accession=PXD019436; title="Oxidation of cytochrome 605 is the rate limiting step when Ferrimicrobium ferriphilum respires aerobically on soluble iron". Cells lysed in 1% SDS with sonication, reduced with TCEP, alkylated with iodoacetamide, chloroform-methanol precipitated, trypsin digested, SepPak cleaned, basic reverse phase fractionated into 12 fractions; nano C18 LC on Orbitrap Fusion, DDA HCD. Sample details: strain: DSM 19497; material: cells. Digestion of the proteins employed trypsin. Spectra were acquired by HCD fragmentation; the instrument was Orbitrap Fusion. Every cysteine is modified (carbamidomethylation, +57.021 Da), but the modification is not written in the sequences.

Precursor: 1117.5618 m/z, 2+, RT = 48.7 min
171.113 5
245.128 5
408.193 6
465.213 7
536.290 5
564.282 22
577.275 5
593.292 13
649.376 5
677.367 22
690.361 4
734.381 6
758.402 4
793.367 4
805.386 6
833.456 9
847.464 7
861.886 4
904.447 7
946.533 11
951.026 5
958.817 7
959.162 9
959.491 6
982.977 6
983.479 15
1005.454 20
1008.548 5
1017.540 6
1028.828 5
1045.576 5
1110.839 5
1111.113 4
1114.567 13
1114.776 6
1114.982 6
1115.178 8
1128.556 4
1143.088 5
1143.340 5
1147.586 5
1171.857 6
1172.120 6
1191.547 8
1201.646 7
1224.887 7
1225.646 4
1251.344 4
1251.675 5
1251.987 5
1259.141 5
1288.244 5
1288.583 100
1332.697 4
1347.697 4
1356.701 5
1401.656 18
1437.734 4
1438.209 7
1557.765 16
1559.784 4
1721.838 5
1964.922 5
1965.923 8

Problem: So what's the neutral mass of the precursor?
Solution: Evaluating 2 × (m/z − 1.00728) gives 2233.109 Da.

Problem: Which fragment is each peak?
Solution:
y(5)+	593.29
y(7)+ +AE	793.37
y(9)+ +PD	1005.45
y(10)+ +W	1191.55
y(11)+ +P	1288.58
y(12)+ +I	1401.66
y(14)+ +GV	1557.77
y(17)+ +PFY	1964.92
y(17)++	982.98
b(2)+ +AV	171.11
b(6)+	677.37
b(7)+ +G	734.38
b(8)+ +V	833.46
b(9)+ +I	946.53
internal PF	245.13
internal PFY	408.19
internal PFYG	465.21
internal PFYGV	564.28
y(17)+ isotope	1965.92

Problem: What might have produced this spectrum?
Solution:
1) AVVPFYGVIPWPDAEPDYAK (99%)

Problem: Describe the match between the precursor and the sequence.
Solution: Theoretical m/z 1117.5621; mass error -0.2 ppm.

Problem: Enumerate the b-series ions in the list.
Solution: b2, b6, b7, b8 and b9.

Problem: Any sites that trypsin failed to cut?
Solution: It has none.